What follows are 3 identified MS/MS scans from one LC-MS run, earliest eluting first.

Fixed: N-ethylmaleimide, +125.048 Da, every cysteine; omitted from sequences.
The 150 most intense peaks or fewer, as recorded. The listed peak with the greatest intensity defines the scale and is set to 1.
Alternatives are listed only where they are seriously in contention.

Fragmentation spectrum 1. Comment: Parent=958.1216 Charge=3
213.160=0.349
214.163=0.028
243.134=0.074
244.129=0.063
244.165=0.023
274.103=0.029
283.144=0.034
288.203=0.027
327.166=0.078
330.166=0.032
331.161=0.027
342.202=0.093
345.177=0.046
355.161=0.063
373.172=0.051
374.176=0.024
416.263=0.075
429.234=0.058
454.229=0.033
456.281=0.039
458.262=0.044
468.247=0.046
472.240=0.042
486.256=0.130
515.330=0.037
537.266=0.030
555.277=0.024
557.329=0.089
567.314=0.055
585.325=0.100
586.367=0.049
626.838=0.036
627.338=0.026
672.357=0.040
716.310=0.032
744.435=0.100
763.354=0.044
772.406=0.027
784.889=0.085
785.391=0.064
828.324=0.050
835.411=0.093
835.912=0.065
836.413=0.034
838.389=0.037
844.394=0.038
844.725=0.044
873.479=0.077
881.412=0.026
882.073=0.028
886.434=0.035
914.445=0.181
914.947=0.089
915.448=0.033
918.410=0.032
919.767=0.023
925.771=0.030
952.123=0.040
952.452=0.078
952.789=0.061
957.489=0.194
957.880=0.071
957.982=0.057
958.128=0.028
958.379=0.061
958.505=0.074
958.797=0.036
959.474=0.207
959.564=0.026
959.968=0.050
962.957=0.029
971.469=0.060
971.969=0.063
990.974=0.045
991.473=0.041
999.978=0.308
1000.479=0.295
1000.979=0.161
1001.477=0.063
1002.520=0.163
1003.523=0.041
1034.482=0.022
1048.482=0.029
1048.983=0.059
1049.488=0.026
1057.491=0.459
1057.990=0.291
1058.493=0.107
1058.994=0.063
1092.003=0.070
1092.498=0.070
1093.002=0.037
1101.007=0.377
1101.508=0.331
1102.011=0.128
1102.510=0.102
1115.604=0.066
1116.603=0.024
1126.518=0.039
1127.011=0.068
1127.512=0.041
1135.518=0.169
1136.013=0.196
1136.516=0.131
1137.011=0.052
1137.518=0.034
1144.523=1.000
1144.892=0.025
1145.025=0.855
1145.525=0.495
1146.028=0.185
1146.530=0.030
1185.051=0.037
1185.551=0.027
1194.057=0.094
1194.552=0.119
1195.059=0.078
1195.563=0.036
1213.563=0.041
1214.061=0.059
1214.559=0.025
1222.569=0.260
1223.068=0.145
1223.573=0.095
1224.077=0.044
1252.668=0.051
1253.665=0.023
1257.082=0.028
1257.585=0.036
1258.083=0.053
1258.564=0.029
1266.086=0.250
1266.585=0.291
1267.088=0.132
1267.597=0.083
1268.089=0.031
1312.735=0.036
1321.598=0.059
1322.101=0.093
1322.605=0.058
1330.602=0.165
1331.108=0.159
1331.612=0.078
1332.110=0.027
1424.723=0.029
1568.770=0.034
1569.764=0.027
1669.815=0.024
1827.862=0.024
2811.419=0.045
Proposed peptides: {"VLESGVSSN[Deamidated]GNGTTGSGDHIEEGTAVQLR": "98%"}
Labelled peaks: 213.160: b2 | 214.163: b2 isotope | 243.134: internal-LE | 244.129: internal-SGV | 274.103: internal-ESG | 288.203: y2 | 330.166: internal-LES | 331.161: internal-SGVS | 342.202: b3 | 373.172: internal-ESGV | 374.176: internal-ESGV isotope | 416.263: y3 | 429.234: b4 | 458.262: a5 | 468.247: b5-18 | 486.256: b5 | 515.330: y4 | 557.329: a6 | 567.314: b6-18 | 585.325: b6 | 586.367: y5 | 626.838: y11(2+) | 627.338: y11(2+) isotope | 672.357: b7 | 744.435: y7 | 784.889: y15(2+) | 785.391: y15(2+) isotope | 835.411: y16(2+) | 835.912: y16(2+) isotope | 836.413: y16(2+) 2nd isotope | 844.394: y26(3+) | 844.725: y26(3+) isotope | 873.479: y8 | 914.445: y18(2+) | 914.947: y18(2+) isotope | 915.448: y18(2+) 2nd isotope | 952.123: parent-18(3+) | 952.452: parent-17(3+) | 952.789: parent-17(3+) isotope | 958.128: parent(3+) | 962.957: y19-17(2+) | 971.469: y19(2+) | 971.969: y19(2+) isotope | 990.974: y20-18(2+) | 991.473: y20-18(2+) isotope | 999.978: y20(2+) | 1000.479: y20(2+) isotope | 1000.979: y20(2+) 2nd isotope | 1001.477: y20(2+) 3rd isotope | 1002.520: y9 | 1003.523: y9 isotope | 1048.482: y21-18(2+) | 1048.983: y21-17(2+) | 1049.488: y21-17(2+) isotope | 1057.491: y21(2+) | 1057.990: y21(2+) isotope | 1058.493: y21(2+) 2nd isotope | 1058.994: y21(2+) 3rd isotope | 1092.003: y22-18(2+) | 1092.498: y22-18(2+) isotope | 1093.002: y22-18(2+) 2nd isotope | 1101.007: y22(2+) | 1101.508: y22(2+) isotope | 1102.011: y22(2+) 2nd isotope | 1102.510: y22(2+) 3rd isotope | 1115.604: y10 | 1116.603: y10 isotope | 1135.518: y23-18(2+) | 1136.013: y23-18(2+) isotope | 1136.516: y23-18(2+) 2nd isotope | 1137.011: y23-18(2+) 3rd isotope | 1144.523: y23(2+) | 1145.025: y23(2+) isotope | 1145.525: y23(2+) 2nd isotope | 1146.028: y23(2+) 3rd isotope | 1185.051: y24-18(2+) | 1185.551: y24-18(2+) isotope | 1194.057: y24(2+) | 1194.552: y24(2+) isotope | 1195.059: y24(2+) 2nd isotope | 1195.563: y24(2+) 3rd isotope | 1213.563: y25-18(2+) | 1214.061: y25-18(2+) isotope | 1214.559: y25-18(2+) 2nd isotope | 1222.569: y25(2+) | 1223.068: y25(2+) isotope | 1223.573: y25(2+) 2nd isotope | 1224.077: y25(2+) 3rd isotope | 1252.668: y11 | 1253.665: y11 isotope | 1257.082: y26-18(2+) | 1257.585: y26-18(2+) isotope | 1258.083: y26-18(2+) 2nd isotope | 1266.086: y26(2+) | 1266.585: y26(2+) isotope | 1267.088: y26(2+) 2nd isotope | 1267.597: y26(2+) 3rd isotope | 1321.598: y27-18(2+) | 1322.101: y27-18(2+) isotope | 1322.605: y27-18(2+) 2nd isotope | 1330.602: y27(2+) | 1331.108: y27(2+) isotope | 1331.612: y27(2+) 2nd isotope | 1332.110: y27(2+) 3rd isotope | 1424.723: y13 | 1568.770: y15 | 1569.764: y15 isotope | 1669.815: y16

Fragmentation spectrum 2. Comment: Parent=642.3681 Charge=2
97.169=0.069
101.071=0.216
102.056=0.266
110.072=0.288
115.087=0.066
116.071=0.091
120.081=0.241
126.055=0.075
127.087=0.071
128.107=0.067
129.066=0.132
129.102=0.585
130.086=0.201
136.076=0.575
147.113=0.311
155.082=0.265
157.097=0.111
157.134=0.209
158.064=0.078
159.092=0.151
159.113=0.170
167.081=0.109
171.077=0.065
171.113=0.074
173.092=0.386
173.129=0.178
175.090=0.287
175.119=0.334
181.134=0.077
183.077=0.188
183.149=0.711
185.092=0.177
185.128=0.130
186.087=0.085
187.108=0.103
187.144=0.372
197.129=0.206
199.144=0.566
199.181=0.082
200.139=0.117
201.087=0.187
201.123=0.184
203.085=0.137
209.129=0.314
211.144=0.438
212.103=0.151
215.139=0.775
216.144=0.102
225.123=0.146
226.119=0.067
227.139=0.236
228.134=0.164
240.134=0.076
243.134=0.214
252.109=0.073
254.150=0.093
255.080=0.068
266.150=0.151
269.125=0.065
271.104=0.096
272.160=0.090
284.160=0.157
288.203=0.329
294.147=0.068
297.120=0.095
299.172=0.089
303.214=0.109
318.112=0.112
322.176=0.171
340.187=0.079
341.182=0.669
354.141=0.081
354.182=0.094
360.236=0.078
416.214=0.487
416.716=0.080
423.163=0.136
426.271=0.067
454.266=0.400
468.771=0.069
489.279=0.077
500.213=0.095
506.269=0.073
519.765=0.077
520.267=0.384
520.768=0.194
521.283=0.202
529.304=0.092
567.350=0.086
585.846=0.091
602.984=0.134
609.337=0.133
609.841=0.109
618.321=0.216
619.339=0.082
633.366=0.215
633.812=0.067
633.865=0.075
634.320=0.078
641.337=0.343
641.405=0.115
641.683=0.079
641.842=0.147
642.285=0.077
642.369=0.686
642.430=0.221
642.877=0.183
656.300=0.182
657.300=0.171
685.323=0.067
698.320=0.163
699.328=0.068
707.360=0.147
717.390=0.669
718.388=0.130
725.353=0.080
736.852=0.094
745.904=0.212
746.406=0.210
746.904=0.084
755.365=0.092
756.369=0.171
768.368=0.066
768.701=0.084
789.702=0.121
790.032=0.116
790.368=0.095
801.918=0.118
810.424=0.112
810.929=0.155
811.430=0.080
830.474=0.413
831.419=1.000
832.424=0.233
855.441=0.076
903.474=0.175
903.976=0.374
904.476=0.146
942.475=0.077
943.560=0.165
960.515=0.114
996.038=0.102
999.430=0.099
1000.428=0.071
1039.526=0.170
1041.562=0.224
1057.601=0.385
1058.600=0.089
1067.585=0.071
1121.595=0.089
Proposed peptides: {"[Acetyl]-AINLIVEEGRK": "85%"}
Labelled peaks: 102.056: immonium E | 129.102: y1-18 | 130.086: y1-17 | 147.113: y1 | 199.144: a2 | 209.129: b2-18 | 227.139: b2 | 303.214: y2 | 341.182: b3 | 360.236: y3 | 426.271: a4 | 454.266: b4 | 489.279: y4 | 529.304: y9(2+) | 567.350: b5 | 585.846: y10(2+) | 618.321: y5 | 633.366: parent-18(2+) | 633.865: parent-18(2+) isotope | 642.369: parent(2+) | 642.877: parent(2+) isotope | 717.390: y6 | 718.388: y6 isotope | 830.474: y7 | 943.560: y8 | 1057.601: y9 | 1058.600: y9 isotope

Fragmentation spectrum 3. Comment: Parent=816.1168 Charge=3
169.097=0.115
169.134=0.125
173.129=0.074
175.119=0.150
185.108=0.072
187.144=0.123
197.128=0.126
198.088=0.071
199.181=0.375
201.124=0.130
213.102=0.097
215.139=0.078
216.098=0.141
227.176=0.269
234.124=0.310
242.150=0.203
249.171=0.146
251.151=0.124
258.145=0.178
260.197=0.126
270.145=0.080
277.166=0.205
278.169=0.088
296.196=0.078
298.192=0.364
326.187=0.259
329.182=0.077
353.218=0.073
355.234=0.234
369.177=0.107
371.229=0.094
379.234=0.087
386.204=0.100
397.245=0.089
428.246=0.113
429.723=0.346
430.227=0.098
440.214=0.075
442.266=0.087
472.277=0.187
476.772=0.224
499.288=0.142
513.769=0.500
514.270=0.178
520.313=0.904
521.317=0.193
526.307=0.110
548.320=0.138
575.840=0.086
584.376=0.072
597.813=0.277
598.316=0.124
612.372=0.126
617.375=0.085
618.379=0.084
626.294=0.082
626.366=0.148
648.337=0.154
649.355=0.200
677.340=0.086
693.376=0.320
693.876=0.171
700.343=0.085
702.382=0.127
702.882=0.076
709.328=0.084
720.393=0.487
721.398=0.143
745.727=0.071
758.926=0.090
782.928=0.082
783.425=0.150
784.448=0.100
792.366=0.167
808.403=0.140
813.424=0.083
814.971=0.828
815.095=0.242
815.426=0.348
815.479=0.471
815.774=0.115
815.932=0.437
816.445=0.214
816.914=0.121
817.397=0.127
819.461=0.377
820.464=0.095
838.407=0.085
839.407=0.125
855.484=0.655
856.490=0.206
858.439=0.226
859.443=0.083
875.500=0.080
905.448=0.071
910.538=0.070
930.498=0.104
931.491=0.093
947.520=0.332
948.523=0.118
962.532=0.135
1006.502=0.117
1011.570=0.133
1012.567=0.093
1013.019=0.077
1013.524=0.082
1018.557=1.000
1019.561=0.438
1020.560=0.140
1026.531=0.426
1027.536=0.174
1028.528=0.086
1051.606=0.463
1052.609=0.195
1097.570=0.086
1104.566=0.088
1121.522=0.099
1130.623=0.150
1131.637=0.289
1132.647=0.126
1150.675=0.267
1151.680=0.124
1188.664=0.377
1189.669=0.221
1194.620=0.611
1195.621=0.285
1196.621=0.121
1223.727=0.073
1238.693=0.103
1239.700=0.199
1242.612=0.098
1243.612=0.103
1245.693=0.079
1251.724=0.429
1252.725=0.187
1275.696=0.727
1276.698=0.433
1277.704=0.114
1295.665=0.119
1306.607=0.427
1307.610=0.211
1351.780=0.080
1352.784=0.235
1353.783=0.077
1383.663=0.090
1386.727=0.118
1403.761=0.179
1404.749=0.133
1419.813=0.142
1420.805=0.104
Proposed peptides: {"RLQISWAPVVTPAPAPM[Oxidation]AAPVEK with an M+1 precursor": "98%"}
Labelled peaks: 258.145: y2-18 | 270.145: internal-TPA | 296.196: internal-PVV | 329.182: internal-QIS | 355.234: internal-LQI | 397.245: internal-PVVT | 428.246: b7(2+) | 429.723: y8(2+) | 430.227: y8(2+) isotope | 442.266: internal-LQIS | 472.277: y4 | 476.772: b8(2+) | 513.769: y10(2+) | 514.270: y10(2+) isotope | 526.307: b9(2+) | 575.840: b10(2+) | 597.813: y12(2+) | 598.316: y12(2+) isotope | 626.366: b11(2+) | 648.337: y13(2+) | 784.448: b6 | 855.484: b7 | 856.490: b7 isotope | 858.439: y8 | 859.443: y8 isotope | 962.532: y10-64 | 1026.531: y10 | 1027.536: y10 isotope | 1051.606: b9 | 1052.609: b9 isotope | 1097.570: y11 | 1130.623: y12-64 | 1150.675: b10 | 1151.680: b10 isotope | 1194.620: y12 | 1195.621: y12 isotope | 1196.621: y12 2nd isotope | 1223.727: a11 | 1251.724: b11 | 1252.725: b11 isotope | 1295.665: y13 | 1419.813: b13 | 1420.805: b13 isotope

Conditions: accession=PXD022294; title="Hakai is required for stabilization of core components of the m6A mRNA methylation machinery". Sample species: Drosophila melanogaster. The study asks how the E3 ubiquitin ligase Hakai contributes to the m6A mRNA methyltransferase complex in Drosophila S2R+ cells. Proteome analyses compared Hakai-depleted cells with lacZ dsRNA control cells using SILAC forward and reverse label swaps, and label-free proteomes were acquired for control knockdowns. The sample: strain: S2R+; material: cells; genotype: control knockdown (lacZ dsRNA). Proteins were proteolysed with trypsin. Instrument: Q Exactive Plus, HCD.